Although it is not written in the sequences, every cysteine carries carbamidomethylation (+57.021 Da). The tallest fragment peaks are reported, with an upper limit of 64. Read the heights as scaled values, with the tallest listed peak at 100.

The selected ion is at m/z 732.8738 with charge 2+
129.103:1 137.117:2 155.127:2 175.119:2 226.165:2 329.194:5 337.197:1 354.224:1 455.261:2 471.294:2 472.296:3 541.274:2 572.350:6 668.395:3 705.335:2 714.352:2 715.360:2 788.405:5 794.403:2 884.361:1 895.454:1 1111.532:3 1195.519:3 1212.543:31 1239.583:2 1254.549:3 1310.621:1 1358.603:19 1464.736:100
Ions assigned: 155.13: y1 +K(+8), 226.17: y2 +A, 354.22: y3 +Q, 794.40: b7, 895.45: b8 +T, 1111.53: b10 +SE, 1239.58: b11 +Q, 1310.62: b12 +A, 137.12: y1-H2O, 337.20: y3-NH3, 1464.74: parent
Potential peptides:
  AAR(+10)EEQVTSEQAK(+8), probability 90%
Bonds covered: 5 of 12

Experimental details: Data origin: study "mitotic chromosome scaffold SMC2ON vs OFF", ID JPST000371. The sample derives from Gallus gallus. Sample conditions: material: mitotic chromosome scaffold; silac mix: SMC2 on versus SMC2 off. Enzymatic digestion was performed using trypsin. Spectrometer: LTQ Orbitrap Velos.